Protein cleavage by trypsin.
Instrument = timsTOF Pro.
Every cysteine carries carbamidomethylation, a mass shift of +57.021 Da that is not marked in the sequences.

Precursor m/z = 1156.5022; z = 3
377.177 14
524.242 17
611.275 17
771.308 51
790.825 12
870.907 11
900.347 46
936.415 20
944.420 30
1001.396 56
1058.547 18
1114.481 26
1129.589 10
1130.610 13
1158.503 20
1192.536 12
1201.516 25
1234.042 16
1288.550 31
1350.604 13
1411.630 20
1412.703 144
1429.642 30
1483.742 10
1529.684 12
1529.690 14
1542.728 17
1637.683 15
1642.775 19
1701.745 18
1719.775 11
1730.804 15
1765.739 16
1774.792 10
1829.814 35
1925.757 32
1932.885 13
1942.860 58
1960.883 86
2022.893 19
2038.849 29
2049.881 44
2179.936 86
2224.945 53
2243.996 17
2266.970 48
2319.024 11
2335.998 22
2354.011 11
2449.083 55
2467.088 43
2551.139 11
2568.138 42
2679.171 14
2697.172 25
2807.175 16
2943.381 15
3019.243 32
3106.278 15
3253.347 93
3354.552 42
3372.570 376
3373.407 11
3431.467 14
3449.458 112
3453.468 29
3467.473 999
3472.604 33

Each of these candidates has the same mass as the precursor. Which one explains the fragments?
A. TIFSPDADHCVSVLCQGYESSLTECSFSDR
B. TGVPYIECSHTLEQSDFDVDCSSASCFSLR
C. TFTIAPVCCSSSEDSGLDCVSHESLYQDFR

Answer: A
Matched fragment ions of the b and y series: 29 for A, 1 for B and 0 for C.

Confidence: confident
Fragment ions: 377.177 [y3] | 524.242 [y4] | 611.275 [y5] | 771.308 [y6] | 900.347 [y7] | 1001.396 [y8] | 1114.481 [y9] | 1201.516 [y10] | 1288.550 [y11] | 790.825 [y13++] | 1637.683 [y14] | 1765.739 [y15] | 1925.757 [y16] | 2038.849 [y17] | 2224.945 [y19] | 2807.175 [y24] | 3019.243 [y26] | 3106.278 [y27] | 3253.347 [y28] | 1429.642 [b13] | 1542.728 [b14] | 944.420 [b17++] | 2179.936 [b19] | 2266.970 [b20] | 2354.011 [b21] | 2467.088 [b22] | 1234.042 [b22++] | 2568.138 [b23] | 2697.172 [b24] | 1411.630 [b13-H2O] | 2335.998 [b21-H2O] | 2449.083 [b22-H2O] | 2551.139 [b23-NH3] | 2679.171 [b24-H2O] | 3467.473 [prec]